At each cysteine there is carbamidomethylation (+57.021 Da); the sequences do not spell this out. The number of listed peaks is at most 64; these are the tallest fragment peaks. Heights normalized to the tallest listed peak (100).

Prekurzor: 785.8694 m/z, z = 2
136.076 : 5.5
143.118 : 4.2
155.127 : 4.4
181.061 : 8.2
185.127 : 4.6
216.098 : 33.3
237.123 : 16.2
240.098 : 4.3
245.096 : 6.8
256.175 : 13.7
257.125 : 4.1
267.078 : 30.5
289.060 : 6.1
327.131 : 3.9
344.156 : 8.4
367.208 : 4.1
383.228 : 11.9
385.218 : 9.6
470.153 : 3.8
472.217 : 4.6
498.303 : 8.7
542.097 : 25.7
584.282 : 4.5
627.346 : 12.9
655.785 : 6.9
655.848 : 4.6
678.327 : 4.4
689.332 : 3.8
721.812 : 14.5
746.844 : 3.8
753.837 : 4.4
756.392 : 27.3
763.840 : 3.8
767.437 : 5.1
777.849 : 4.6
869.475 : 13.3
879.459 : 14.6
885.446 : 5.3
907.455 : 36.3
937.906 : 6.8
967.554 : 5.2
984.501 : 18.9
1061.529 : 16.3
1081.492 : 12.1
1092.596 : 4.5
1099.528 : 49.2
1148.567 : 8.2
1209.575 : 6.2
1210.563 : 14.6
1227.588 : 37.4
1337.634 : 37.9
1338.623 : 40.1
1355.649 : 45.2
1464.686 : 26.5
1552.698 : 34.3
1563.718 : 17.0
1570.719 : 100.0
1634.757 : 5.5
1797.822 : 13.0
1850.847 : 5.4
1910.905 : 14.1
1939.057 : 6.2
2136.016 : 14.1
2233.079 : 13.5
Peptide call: SQQQDDIEELETK(+8)
Confidence: 99%
Chemical formula: C57[13C]6H103N15[15N]2O29
Monoisotopic mass: 1569.7250 Da
Precursor error: -0.5 ppm
Explained intensity: 43%
Cleavages seen: 11 of 12
Protein match: Serine/threonine-protein kinase WNK1 (WNK1, Q9H4A3)
Organism: Homo sapiens
Assigned peaks: 155.127 [y1]; 216.098 [b2]; 256.175 [y2]; 257.125 [internal QQ]; 327.131 [b3-NH3]; 344.156 [b3]; 367.208 [y3-H2O]; 385.218 [y3]; 472.217 [b4]; 498.303 [y4]; 627.346 [y5]; 678.327 [y11++]; 756.392 [y6]; 869.475 [y7]; 984.501 [y8]; 1099.528 [y9]; 1209.575 [y10-H2O]; 1210.563 [y10-NH3]; 1227.588 [y10]; 1337.634 [y11-H2O]; 1338.623 [y11-NH3]; 1355.649 [y11]

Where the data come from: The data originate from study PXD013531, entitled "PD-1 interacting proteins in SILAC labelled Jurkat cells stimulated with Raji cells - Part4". The analysed material came from Homo sapiens. Sample details: strain: Jurkat T cells with heavy-labelled Raji B cells; material: PD-1-OST affinity-purified complexes from cell lysate; extract: Strep-Tactin affinity purification. Digestion protease: trypsin. Analysis was carried out on Orbitrap Fusion Lumos. Note that fragments of known charge are reported as if singly charged.